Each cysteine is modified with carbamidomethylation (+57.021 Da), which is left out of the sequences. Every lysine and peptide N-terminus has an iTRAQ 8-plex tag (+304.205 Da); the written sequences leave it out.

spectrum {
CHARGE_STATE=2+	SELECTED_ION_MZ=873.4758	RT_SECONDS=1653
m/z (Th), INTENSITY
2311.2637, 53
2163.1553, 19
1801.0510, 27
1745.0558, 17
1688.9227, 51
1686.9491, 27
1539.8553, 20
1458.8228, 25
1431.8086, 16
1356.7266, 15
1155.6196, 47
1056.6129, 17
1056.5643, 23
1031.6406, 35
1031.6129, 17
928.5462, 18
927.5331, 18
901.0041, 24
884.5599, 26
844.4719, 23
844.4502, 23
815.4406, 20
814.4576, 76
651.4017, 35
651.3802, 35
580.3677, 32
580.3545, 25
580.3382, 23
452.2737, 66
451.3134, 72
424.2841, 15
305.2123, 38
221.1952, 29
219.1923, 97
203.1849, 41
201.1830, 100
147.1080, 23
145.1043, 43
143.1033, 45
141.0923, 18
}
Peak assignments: 451.31 -> y1 +K; 651.38 -> y3-H2O; 305.21 -> cleaved tag
Likeliest peptide: DAIDGIMGSMK
Confidence: 0.60
Precursor neutral mass: 1744.937 Da

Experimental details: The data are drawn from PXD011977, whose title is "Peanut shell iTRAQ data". organism=Arachis hypogaea. Conditions of this sample: run type: fraction series; material: shell; extract: high-pH reversed-phase peptide fraction; itraq channels: mixed treatment conditions. Digestion: trypsin. Mass spectrometer used: TripleTOF 5600.